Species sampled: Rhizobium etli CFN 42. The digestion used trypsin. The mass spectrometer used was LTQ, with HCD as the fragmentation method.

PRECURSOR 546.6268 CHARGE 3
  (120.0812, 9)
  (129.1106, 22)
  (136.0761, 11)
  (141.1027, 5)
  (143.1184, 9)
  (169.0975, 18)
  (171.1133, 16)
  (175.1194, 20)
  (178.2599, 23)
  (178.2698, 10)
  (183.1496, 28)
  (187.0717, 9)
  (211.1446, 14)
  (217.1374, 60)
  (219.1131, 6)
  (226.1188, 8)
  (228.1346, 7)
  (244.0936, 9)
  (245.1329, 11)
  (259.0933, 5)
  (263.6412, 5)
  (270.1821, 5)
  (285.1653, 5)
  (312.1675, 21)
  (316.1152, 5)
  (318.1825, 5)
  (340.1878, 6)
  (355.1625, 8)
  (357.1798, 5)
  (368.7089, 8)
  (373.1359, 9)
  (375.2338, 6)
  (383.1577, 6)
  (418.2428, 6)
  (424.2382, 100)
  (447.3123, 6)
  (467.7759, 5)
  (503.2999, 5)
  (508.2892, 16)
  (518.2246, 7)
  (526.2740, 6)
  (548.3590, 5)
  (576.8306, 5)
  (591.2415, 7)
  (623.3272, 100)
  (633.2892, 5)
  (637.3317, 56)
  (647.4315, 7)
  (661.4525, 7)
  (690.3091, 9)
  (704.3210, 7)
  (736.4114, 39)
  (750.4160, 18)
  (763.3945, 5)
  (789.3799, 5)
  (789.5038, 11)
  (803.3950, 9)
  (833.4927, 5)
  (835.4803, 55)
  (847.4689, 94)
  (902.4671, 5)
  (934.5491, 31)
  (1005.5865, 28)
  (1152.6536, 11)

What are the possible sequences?
1) IGGEEFAVVLPHVDR (prob. 99%)

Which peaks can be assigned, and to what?
175.1194: y1+
526.2740: y4+
263.6412: y4++
623.3272: y5+
312.1675: y5++
736.4114: y6+
368.7089: y6++
835.4803: y7+
418.2428: y7++
934.5491: y8+
467.7759: y8++
1005.5865: y9+
503.2999: y9++
1152.6536: y10+
576.8306: y10++
171.1133: b2+
228.1346: b3+
357.1798: b4+
633.2892: b6+
704.3210: b7+
803.3950: b8+
902.4671: b9+
143.1184: a2+
244.0936: internal GGE
270.1821: internal AVV
316.1152: internal GEE
318.1825: internal FAV
373.1359: internal GGEE
120.0812: immonium F

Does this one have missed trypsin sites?
None present.

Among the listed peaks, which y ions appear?
y1, y4, y5, y6, y7, y8, y9 and y10.